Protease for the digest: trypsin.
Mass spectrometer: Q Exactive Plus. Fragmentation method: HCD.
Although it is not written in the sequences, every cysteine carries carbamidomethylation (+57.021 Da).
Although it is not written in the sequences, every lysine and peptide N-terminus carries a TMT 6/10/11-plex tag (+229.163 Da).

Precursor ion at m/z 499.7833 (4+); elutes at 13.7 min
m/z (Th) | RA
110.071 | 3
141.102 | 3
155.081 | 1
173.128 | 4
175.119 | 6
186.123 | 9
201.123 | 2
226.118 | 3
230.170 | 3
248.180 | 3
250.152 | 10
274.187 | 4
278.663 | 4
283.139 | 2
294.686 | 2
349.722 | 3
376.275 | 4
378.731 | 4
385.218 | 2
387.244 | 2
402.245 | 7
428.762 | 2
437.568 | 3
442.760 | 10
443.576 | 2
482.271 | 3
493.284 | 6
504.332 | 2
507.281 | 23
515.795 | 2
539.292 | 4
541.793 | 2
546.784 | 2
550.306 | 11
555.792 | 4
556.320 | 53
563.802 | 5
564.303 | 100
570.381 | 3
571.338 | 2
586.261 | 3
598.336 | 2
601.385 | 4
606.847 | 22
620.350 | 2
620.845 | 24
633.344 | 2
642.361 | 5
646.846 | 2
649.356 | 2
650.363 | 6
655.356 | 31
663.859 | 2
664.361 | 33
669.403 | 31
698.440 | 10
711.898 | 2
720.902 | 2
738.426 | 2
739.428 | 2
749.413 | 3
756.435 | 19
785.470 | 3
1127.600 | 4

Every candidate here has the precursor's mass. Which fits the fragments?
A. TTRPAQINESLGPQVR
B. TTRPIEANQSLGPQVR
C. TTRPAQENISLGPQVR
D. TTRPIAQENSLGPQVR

C fits best. The b and y ion matches total 15 for A, 13 for B, 18 for C and 15 for D.

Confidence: 0.99
Peak annotations: b8++ at 564.303, y5+ at 556.320, b10++ at 664.361, b10-H2O++ at 655.356, y6+ at 669.403, b9++ at 620.845, b7++ at 507.281, y7+ at 756.435, b6++ at 442.760, y4++ at 250.152, y3+ at 402.245, y1+ at 175.119, b8-NH3++ at 555.792, y5-NH3+ at 539.292, internal-IS-CO at 173.128, b5++ at 378.731, y5++ at 278.663, y2+ at 274.187, b8+ at 1127.600, intact tag at 230.170, internal-PQ at 226.118, b12++ at 749.413, y4-NH3+ at 482.271, internal-GPQ at 283.139, b3++ at 294.686, y3-NH3+ at 385.218, b11++ at 720.902, b3-NH3+ at 571.338, b11-H2O++ at 711.898, b5-NH3+ at 739.428, y7-H2O+ at 738.426, internal-IS at 201.123, internal-GP at 155.081